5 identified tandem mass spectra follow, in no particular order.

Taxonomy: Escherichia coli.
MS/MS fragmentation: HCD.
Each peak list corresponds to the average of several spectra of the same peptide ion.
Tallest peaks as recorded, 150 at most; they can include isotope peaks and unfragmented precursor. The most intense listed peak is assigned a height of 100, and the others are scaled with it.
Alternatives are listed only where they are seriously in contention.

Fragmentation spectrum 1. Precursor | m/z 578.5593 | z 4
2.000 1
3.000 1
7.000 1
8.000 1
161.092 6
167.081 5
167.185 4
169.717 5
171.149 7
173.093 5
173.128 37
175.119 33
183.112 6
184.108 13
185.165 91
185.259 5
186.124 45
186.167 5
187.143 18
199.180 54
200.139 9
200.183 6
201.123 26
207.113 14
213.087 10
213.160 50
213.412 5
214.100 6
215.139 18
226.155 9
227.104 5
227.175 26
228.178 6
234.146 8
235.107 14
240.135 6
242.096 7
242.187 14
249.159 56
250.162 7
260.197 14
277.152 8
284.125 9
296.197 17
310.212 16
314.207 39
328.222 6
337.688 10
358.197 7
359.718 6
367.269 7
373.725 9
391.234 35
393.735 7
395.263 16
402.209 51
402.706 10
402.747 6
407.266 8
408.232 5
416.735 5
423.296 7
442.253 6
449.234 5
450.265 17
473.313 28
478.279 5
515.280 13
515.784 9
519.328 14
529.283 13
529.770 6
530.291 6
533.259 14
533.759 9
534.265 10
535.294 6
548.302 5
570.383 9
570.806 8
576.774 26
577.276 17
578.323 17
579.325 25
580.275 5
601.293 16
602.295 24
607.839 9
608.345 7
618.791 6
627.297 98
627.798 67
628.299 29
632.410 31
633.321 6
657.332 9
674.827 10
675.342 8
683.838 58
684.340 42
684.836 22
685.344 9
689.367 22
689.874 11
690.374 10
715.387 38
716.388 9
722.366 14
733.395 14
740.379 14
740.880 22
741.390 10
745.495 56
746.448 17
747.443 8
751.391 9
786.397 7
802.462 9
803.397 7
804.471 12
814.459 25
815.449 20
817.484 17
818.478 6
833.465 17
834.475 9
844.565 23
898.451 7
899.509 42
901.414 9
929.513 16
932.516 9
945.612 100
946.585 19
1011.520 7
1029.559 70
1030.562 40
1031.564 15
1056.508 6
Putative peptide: LLNHGPTVLITSFDEQSQRR
Estimated confidence: 0.99
Order not fixed by the main ion series: N3-H4, P6-T7, F13-D14, Q16-R19
Fragment matches: 175.119 is y1+ | 199.180 is a2+ | 200.183 is a2+ isotope | 227.175 is b2+ | 228.178 is b2+ isotope | 296.197 is int. TVL-H2O | 310.212 is int. LIT-H2O | 314.207 is int. TVL | 328.222 is int. LIT | 337.688 is y5++ | 358.197 is b7-H2O++ | 402.209 is y6++ | 402.706 is y6++ isotope | 416.735 is b8++ | 442.253 is y3-NH3+ | 449.234 is int. ITSF | 478.279 is b4+ | 529.283 is y4-NH3+ | 530.291 is y4-NH3+ isotope | 533.259 is y8++ | 533.759 is y8++ isotope | 534.265 is y8++ 2nd isotope | 535.294 is b5+ | 576.774 is y9++ | 577.276 is y9++ isotope | 618.791 is y10-NH3++ | 627.297 is y10++ | 627.798 is y10++ isotope | 628.299 is y10++ 2nd isotope | 657.332 is y5-NH3+ | 674.827 is y11-H2O++ | 683.838 is y11++ | 684.340 is y11++ isotope | 684.836 is y11++ 2nd isotope | 685.344 is y11++ 3rd isotope | 715.387 is b7-H2O+ | 716.388 is b7-H2O+ isotope | 733.395 is b7+ | 740.379 is y12++ | 740.880 is y12++ isotope | 741.390 is y12++ 2nd isotope | 814.459 is b8-H2O+ | 815.449 is b8-NH3+ | 901.414 is y7-NH3+

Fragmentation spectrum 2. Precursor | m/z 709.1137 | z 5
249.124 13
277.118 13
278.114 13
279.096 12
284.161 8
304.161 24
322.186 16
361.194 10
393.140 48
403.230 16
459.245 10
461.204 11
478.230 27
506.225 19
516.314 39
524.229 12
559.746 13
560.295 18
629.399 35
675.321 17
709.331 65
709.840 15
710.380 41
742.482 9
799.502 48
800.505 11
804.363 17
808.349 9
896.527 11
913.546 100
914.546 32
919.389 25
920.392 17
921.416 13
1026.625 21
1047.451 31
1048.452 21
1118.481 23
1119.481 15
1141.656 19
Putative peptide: LLMLEDGHC[Carbamidomethyl]LRDQAMGFC[Carbamidomethyl]FEAGADEDTHFR
Estimated confidence: 0.90
Order not fixed by the main ion series: L1-E20, G22-A23, F29-R30
Fragment matches: 322.186 is y2+ | 459.245 is y3+ | 524.229 is y9++ | 559.746 is y10++ | 560.295 is y4+ | 675.321 is y5+ | 804.363 is y6+ | 919.389 is y7+ | 920.392 is y7+ isotope | 1047.451 is y9+ | 1048.452 is y9+ isotope | 1118.481 is y10+ | 1119.481 is y10+ isotope

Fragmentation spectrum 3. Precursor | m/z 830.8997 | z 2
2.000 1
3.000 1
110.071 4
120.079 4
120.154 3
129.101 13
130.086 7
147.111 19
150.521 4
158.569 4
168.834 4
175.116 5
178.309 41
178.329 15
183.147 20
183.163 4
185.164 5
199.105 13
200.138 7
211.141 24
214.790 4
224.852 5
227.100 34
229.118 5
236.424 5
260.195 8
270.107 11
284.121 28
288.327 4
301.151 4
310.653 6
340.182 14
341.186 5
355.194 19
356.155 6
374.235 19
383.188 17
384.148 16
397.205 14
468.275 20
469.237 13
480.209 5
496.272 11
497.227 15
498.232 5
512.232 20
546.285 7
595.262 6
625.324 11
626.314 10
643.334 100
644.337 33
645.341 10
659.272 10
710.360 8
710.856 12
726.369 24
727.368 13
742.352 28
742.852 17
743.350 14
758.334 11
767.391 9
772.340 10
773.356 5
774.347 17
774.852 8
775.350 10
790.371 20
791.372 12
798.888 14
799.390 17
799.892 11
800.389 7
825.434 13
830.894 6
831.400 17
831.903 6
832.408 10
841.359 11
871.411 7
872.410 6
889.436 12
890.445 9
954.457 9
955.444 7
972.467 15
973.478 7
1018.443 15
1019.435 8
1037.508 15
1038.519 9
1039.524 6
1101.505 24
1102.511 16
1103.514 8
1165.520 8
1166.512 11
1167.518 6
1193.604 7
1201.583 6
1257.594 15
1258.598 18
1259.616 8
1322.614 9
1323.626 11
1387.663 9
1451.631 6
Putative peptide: LPEGVEM[Oxidation]VM[Oxidation]PGDNIK
Estimated confidence: 0.99
Order not fixed by the main ion series: E6-M7, G11-D12
Fragment matches: 129.101 is y1-H2O+ | 130.086 is y1-NH3+ | 147.111 is y1+ | 183.147 is a2+ | 211.141 is b2+ | 260.195 is y2+ | 270.107 is int. PGD | 284.121 is int. PEG | 340.182 is b3+ | 341.186 is b3+ isotope | 374.235 is y3+ | 383.188 is int. PEGV | 384.148 is int. PGDN | 397.205 is b4+ | 468.275 is a5+ | 496.272 is b5+ | 497.227 is int. PGDNI | 498.232 is int. PGDNI isotope | 512.232 is int. PEGVE | 546.285 is y5+ | 626.314 is y6-NH3+ | 643.334 is y6+ | 644.337 is y6+ isotope | 645.341 is y6+ 2nd isotope | 659.272 is int. PEGVEM[Oxidation] | 726.369 is y7-CH4SO+ | 727.368 is y7-CH4SO+ isotope | 742.352 is y14-CH4SO++ | 742.852 is y14-CH4SO++ isotope | 743.350 is y14-CH4SO++ 2nd isotope | 772.340 is b7+ | 773.356 is b7+ isotope | 774.347 is y14++ | 774.852 is y14++ isotope | 775.350 is y14++ 2nd isotope | 790.371 is y7+ | 791.372 is y7+ isotope | 798.888 is precursor-CH4SO++ | 799.390 is precursor-CH4SO++ isotope | 799.892 is precursor-CH4SO++ 2nd isotope | 800.389 is precursor-CH4SO++ 3rd isotope | 825.434 is y8-CH4SO+ | 830.894 is precursor++ | 871.411 is b8+ | 872.410 is b8+ isotope | 889.436 is y8+ | 890.445 is y8+ isotope | 954.457 is b9-CH4SO+ | 955.444 is b9-CH4SO+ isotope | 972.467 is y9-CH4SO+ | 973.478 is y9-CH4SO+ isotope | 1018.443 is b9+ | 1019.435 is b9+ isotope | 1101.505 is y10-CH4SO+ | 1102.511 is y10-CH4SO+ isotope | 1103.514 is y10-CH4SO+ 2nd isotope | 1165.520 is y10+ | 1257.594 is y12-CH4SO+ | 1258.598 is y12-CH4SO+ isotope | 1259.616 is y12-CH4SO+ 2nd isotope

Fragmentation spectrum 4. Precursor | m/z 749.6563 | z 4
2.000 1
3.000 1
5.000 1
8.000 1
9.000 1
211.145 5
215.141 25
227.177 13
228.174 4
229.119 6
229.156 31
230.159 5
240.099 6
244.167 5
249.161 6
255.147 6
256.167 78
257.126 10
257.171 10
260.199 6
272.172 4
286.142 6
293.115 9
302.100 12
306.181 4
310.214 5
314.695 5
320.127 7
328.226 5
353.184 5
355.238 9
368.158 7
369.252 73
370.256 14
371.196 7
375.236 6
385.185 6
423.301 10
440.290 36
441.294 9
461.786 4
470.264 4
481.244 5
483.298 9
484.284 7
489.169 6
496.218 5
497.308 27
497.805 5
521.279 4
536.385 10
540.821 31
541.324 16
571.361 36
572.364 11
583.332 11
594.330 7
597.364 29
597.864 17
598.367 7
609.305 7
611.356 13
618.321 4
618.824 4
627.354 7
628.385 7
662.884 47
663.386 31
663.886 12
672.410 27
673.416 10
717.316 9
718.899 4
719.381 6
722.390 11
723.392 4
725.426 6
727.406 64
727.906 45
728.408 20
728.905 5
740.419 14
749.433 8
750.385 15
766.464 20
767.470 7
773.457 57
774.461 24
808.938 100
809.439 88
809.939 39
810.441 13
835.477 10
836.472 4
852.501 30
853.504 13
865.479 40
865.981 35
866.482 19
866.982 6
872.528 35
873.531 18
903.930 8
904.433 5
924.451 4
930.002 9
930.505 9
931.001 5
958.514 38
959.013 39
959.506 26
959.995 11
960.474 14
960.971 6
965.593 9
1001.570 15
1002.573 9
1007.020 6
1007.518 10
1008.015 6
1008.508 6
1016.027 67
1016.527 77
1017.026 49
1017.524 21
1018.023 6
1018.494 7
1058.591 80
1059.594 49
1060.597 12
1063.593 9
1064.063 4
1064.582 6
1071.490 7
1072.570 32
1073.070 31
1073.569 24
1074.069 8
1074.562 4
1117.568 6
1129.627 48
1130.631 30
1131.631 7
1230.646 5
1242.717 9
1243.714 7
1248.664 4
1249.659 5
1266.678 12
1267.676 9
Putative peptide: LLQQQQIIDGELYEMLSARPLGVQPR
Estimated confidence: 0.99
Order not fixed by the main ion series: Q6-I7, P20-Q24, P25-R26
Fragment matches: 211.145 is int. PL | 227.177 is b2+ | 229.119 is int. ID | 255.147 is y2-NH3+ | 257.126 is int. QQ | 272.172 is y2+ | 286.142 is int. IDG | 293.115 is int. YE | 302.100 is int. DGE | 355.238 is b3+ | 385.185 is int. QQQ | 461.786 is y8++ | 470.264 is int. QIID | 483.298 is b4+ | 497.308 is y9++ | 497.805 is y9++ isotope | 540.821 is y10++ | 541.324 is y10++ isotope | 594.330 is b5-NH3+ | 597.364 is y11++ | 597.864 is y11++ isotope | 598.367 is y11++ 2nd isotope | 611.356 is b5+ | 662.884 is y12++ | 663.386 is y12++ isotope | 663.886 is y12++ 2nd isotope | 718.899 is y13-NH3++ | 722.390 is b6-NH3+ | 723.392 is b6-NH3+ isotope | 727.406 is y13++ | 727.906 is y13++ isotope | 728.408 is y13++ 2nd isotope | 728.905 is y13++ 3rd isotope | 766.464 is y7+ | 767.470 is y7+ isotope | 808.938 is y14++ | 809.439 is y14++ isotope | 809.939 is y14++ 2nd isotope | 810.441 is y14++ 3rd isotope | 835.477 is b7-NH3+ | 836.472 is b7-NH3+ isotope | 852.501 is b7+ | 853.504 is b7+ isotope | 865.479 is y15++ | 865.981 is y15++ isotope | 866.482 is y15++ 2nd isotope | 866.982 is y15++ 3rd isotope | 930.002 is y16++ | 930.505 is y16++ isotope | 931.001 is y16++ 2nd isotope | 958.514 is y17++ | 959.013 is y17++ isotope | 959.506 is y17++ 2nd isotope | 959.995 is y17++ 3rd isotope | 965.593 is b8+ | 1007.020 is y18-H2O++ | 1007.518 is y18-NH3++ | 1008.015 is y18-NH3++ isotope | 1008.508 is y18-NH3++ 2nd isotope | 1016.027 is y18++ | 1016.527 is y18++ isotope | 1017.026 is y18++ 2nd isotope | 1017.524 is y18++ 3rd isotope | 1063.593 is b9-NH3+ | 1064.063 is y19-NH3++ | 1064.582 is y19-NH3++ isotope | 1072.570 is y19++ | 1073.070 is y19++ isotope | 1073.569 is y19++ 2nd isotope | 1074.069 is y19++ 3rd isotope | 1248.664 is b11-H2O+ | 1249.659 is b11-NH3+ | 1266.678 is b11+ | 1267.676 is b11+ isotope

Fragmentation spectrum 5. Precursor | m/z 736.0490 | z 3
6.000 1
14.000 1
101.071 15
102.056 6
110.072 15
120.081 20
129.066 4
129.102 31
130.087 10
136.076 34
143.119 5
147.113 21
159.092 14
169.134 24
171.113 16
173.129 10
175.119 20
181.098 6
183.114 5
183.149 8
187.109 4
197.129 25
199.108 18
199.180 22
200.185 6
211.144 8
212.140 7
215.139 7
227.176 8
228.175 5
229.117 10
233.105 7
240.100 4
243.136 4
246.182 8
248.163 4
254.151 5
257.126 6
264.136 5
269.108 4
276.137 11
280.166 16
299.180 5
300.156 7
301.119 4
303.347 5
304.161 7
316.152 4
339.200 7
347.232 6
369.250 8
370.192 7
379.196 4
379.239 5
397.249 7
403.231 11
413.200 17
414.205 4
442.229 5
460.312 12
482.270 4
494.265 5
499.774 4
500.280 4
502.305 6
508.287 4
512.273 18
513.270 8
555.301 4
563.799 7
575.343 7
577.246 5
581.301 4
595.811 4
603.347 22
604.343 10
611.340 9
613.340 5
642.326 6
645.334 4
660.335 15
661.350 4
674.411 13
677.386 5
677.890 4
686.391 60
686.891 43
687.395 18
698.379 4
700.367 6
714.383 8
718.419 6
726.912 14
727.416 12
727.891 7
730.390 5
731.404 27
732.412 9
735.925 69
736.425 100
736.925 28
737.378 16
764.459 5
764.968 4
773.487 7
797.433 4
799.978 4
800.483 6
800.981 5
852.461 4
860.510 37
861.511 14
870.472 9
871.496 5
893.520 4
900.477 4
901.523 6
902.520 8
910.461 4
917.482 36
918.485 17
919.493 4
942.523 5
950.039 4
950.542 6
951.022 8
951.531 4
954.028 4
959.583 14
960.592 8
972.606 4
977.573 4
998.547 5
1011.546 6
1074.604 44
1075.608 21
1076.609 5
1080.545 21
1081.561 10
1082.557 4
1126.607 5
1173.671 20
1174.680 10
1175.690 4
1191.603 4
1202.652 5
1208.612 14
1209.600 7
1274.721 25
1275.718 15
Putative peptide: M[Oxidation]KPLSSPLQQYWQTVVER
Estimated confidence: 0.99
Order not fixed by the main ion series: M1-K2, P3-S6
Fragment matches: 101.071 is immonium Q | 102.056 is immonium E | 136.076 is immonium Y | 159.092 is immonium W | 175.119 is y1+ | 212.140 is b2-CH4SO+ | 243.136 is y4-NH3++ | 276.137 is b2+ | 304.161 is y2+ | 339.200 is int. PLQ | 370.192 is b7-H2O++ | 379.196 is b7++ | 403.231 is y3+ | 499.774 is b9++ | 500.280 is b9++ isotope | 502.305 is y4+ | 555.301 is b5-H2O+ | 563.799 is b10++ | 603.347 is y5+ | 604.343 is y5+ isotope | 642.326 is b6-H2O+ | 645.334 is b11++ | 660.335 is b6+ | 661.350 is b6+ isotope | 714.383 is y6-NH3+ | 731.404 is y6+ | 732.412 is y6+ isotope | 852.461 is b8-H2O+ | 870.472 is b8+ | 917.482 is y7+ | 918.485 is y7+ isotope | 919.493 is y7+ 2nd isotope | 998.547 is b9+ | 1080.545 is y8+ | 1081.561 is y8+ isotope | 1082.557 is y8+ 2nd isotope | 1126.607 is b10+ | 1208.612 is y9+ | 1209.600 is y9+ isotope